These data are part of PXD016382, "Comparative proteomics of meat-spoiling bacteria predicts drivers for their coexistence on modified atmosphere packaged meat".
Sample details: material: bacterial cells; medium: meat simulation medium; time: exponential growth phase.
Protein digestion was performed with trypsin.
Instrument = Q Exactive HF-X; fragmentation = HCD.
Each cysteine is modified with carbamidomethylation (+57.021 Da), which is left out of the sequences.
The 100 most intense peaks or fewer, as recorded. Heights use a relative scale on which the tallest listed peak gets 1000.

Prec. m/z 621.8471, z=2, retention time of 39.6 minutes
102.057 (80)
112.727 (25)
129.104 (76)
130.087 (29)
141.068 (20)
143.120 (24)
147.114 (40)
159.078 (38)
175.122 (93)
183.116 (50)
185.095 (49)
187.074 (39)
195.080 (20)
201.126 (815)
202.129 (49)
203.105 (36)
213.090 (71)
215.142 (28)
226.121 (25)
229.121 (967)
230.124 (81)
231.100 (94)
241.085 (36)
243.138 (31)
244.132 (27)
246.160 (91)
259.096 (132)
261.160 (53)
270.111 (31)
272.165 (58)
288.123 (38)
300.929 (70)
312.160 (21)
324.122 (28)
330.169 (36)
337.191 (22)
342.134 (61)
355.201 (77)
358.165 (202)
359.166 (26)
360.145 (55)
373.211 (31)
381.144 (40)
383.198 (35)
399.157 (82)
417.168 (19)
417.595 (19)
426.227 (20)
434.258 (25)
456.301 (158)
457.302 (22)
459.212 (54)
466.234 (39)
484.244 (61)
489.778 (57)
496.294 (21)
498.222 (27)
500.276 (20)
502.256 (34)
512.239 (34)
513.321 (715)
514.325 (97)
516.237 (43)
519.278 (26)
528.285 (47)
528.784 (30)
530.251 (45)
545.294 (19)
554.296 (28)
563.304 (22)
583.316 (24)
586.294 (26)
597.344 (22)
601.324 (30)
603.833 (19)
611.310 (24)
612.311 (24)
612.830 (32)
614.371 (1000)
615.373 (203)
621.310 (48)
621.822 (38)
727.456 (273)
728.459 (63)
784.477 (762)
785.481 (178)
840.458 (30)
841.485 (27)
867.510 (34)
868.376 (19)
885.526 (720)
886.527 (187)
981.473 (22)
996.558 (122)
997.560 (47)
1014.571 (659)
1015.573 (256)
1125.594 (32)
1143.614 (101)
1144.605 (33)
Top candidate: VEETGLTGPIAR
Conf.: 99%
Could also be: none found
Formula: C53H91N15O19; Calculated monoisotopic mass: 1241.6616 Da; Mass error: +14.5 ppm; Intensity explained: 84%; Species: Carnobacterium maltaromaticum; Neutral mass: 1241.680 Da; Order taken from the database: P9-I10
Matched peaks: 614.371 = y6, 229.121 = b2, 201.126 = a2, 784.477 = y8, 885.526 = y9, 513.321 = y5, 1014.571 = y10, 727.456 = y7, 1015.573 = y10 isotope, 615.373 = y6 isotope, 358.165 = b3, 886.527 = y9 isotope, 785.481 = y8 isotope, 456.301 = y4, 259.096 = int(EE), 996.558 = y10-18, 1143.614 = y11, 514.325 = y5 isotope, 231.100 = int(ET), 175.122 = y1, 246.160 = y2, 230.124 = b2 isotope, 102.057 = immonium E, 213.090 = int(ET-18), 728.459 = y7 isotope, 342.134 = int(EET-18), 272.165 = int(TGL), 360.145 = int(EET), 459.212 = b4, 202.129 = a2 isotope, 997.560 = y10-18 isotope, 516.237 = b5, 159.078 = int(TG), 288.123 = int(ETG), 330.169 = a3, 241.085 = int(EE-18), 203.105 = int(ET-28), 867.510 = y9-18, 1125.594 = y11-18, 270.111 = int(ETG-18), 373.211 = int(TGLT), 215.142 = int(LT), 498.222 = b5-18, 359.166 = b3 isotope, 434.258 = y9-18^2+, 611.310 = b6-18, 563.304 = y11-18^2+, 597.344 = y6-17, 457.302 = y4 isotope, 496.294 = y5-17, 141.068 = int(TG-18), 417.168 = int(EETG)